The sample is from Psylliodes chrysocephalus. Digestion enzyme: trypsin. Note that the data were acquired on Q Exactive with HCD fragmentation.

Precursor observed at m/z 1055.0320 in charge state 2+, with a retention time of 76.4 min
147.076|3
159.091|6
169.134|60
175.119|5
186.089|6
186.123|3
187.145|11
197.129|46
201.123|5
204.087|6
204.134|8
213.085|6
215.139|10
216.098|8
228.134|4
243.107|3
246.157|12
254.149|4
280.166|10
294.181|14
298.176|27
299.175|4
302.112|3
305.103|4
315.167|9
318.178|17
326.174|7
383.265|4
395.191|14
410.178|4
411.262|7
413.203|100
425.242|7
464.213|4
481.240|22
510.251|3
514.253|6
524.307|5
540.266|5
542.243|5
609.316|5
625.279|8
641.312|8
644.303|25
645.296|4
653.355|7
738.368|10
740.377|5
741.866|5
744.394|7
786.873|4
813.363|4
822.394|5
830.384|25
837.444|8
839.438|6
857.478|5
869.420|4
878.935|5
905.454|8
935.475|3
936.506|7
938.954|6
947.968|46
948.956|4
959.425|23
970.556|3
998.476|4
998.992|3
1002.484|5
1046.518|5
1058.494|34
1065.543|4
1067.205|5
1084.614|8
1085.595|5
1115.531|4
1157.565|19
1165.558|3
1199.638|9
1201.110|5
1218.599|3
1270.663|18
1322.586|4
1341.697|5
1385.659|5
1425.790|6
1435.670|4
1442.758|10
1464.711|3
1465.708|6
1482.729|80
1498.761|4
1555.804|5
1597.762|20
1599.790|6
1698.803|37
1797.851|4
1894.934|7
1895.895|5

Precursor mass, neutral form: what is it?
M = (m/z − 1.00728) × 2 = 2108.049 Da.

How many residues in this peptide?
It contains 18 residues.

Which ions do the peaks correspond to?
204.134	y2
318.178	y3
481.240	y4
644.303	y5
830.384	y6
959.425	y7
1058.494	y8
1157.565	y9
1385.659	y11
1482.729	y12
741.866	y12^2
1597.762	y13
1698.803	y14
1894.934	y16
947.968	y16^2
215.139	b2
411.262	b4
186.123	y2-H2O
464.213	y4-NH3
813.363	y6-NH3
1464.711	y12-H2O
1465.708	y12-NH3
938.954	y16-H2O^2
197.129	b2-H2O
294.181	b3-H2O
187.145	a2
383.265	a4
1046.518	precursor-NH3^2
201.123	internal-VT
213.085	internal-DP
280.166	internal-TPV-H2O
298.176	internal-TPV
413.203	internal-PVTD
425.242	internal-PDLV
524.307	internal-PDLVV
625.279	internal-PVTDPD
653.355	internal-PDLVVE
159.091	Imm-W

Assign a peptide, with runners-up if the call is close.
LTPVTDPDLVVEWYYNGK (0.99)

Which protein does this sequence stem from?
Titin (PSYICH_LOCUS13344, A0A9P0D1M7), residues 3268 to 3285.

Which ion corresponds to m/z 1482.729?
That peak, m/z 1482.729, is y12: the last 12 residues (PDLVVEWYYNGK), charge 1+.

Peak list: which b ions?
b2 and b4.

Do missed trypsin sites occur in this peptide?
No missed cleavages.